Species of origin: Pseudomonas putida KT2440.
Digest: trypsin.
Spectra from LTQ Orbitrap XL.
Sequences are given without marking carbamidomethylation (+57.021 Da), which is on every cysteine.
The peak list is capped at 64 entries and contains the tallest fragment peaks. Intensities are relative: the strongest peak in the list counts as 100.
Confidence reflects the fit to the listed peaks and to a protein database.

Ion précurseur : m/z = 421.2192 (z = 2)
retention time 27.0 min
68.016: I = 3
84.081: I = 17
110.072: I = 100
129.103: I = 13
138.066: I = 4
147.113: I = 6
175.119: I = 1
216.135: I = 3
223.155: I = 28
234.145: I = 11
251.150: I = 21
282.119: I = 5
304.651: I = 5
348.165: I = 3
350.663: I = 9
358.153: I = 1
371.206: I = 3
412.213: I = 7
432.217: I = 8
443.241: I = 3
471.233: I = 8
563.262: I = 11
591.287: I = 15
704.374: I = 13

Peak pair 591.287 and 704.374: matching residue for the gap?
Taking the difference yields 113.087, in agreement with leucine or isoleucine (L/I), residue mass 113.084.

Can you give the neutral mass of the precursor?
Neutral mass: 840.424 Da; formula: (m/z − 1.00728) × 2.

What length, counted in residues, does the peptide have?
7 residues long.

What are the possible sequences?
HLGYHSK
Confidence: 0.99
Alternative assignments: none

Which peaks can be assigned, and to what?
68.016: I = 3 none
84.081: I = 17 immonium K-NH3
110.072: I = 100 immonium H
129.103: I = 13 y1-H2O
138.066: I = 4 none
147.113: I = 6 y1
175.119: I = 1 none
216.135: I = 3 y2-H2O
223.155: I = 28 a2
234.145: I = 11 y2
251.150: I = 21 b2
282.119: I = 5 none
304.651: I = 5 b5^2
348.165: I = 3 b6^2
350.663: I = 9 none
358.153: I = 1 int. GYH
371.206: I = 3 y3
412.213: I = 7 prec-H2O^2
432.217: I = 8 none
443.241: I = 3 a4
471.233: I = 8 b4
563.262: I = 11 none
591.287: I = 15 y5
704.374: I = 13 y6

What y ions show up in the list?
y1, y2, y3, y5 and y6.

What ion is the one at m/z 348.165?
The ion at m/z 348.165 is b6^2, corresponding to the first 6 residues (HLGYHS), charge 2+.